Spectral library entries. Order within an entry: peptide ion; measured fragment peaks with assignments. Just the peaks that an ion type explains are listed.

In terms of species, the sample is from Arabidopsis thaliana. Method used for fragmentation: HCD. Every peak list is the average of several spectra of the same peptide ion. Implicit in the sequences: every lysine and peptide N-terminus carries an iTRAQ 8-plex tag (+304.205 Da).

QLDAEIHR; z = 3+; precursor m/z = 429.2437
101.071 6 imm. Q
102.054 6 imm. E
110.071 100 imm. H
158.092 13 y1-NH3
175.118 70 y1
229.117 6 internal LD
251.150 7 internal IH
295.150 15 y2-NH3
305.209 7 intact tag
312.177 19 y2
425.261 18 y3
433.268 37 b1
554.304 9 y4
625.342 17 y5
661.381 7 b3
740.367 13 y6
Confidence: 99%

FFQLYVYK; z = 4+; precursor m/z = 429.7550
136.075 100 imm. Y
305.209 5 intact tag
424.284 6 a1
451.316 13 y1
452.277 31 b1
614.379 6 y2
727.410 6 b3
Confidence: 99%

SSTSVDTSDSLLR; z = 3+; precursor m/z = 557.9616
158.092 17 y1-NH3
175.118 100 y1
271.177 17 y2-NH3
288.202 14 y2
392.240 18 b1
488.315 34 y4
562.303 14 b3-H2O
649.338 18 b4-H2O
667.361 15 b4
690.379 18 y6
791.409 14 y7
906.436 18 y8
Confidence: 99%